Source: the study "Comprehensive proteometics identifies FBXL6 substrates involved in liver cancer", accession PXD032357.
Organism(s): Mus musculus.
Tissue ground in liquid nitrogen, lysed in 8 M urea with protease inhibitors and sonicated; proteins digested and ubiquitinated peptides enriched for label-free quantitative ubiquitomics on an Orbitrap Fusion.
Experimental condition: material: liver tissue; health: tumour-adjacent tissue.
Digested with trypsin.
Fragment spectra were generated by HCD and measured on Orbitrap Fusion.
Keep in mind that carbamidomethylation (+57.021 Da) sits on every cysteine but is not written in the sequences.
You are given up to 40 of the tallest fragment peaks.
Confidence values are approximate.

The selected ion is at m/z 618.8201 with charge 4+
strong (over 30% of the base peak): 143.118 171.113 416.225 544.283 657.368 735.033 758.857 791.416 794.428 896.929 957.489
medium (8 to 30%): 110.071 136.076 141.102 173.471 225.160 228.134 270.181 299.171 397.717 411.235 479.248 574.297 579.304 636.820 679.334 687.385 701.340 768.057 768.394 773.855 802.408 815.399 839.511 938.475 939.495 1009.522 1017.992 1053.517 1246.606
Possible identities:
* AVVPAK[GG]YLDEDTVYHLQPSGR (prob. 99%)
Formula: C110H170N30O35 | Monoisotopic mass: 2471.2445 Da | Precursor error: +2.8 ppm | Explained intensity: 82% | Cleavages seen: 15 of 20 | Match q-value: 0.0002 | Protein match: S-adenosylmethionine synthase isoform type-1 (Mat1a, Q91X83) | Protein positions: 230-250 | Order not fixed by the main ion series: A1-V2, T12-V13, P18-R21
Interpreted peaks: b_2 (171.113); a_2 (143.118); y_18 3+ (735.033); y_4 (416.225); y_7 (794.428); y_6 (657.368); y_8 (957.489); y_5 (544.283); y_13 2+ (758.857); y_15 2+ (896.929); y_14 2+ (815.399); y_8 2+ (479.248); int(PAK[GG]) (411.235); y_7 2+ (397.717); y_11 2+ (636.820); y_19 3+ 13C (768.394); imm H (110.071); y_12 2+ (701.340); b_3 (270.181); int(PAK[GG]Y) (574.297); y_10 2+ (579.304); int(PAK[GG]YL) (687.385); imm Y (136.076); y_16 2+ (1017.992); int(PAK[GG]YLD) (802.408); y_17 2+ (1053.517); y_19 3+ (768.057)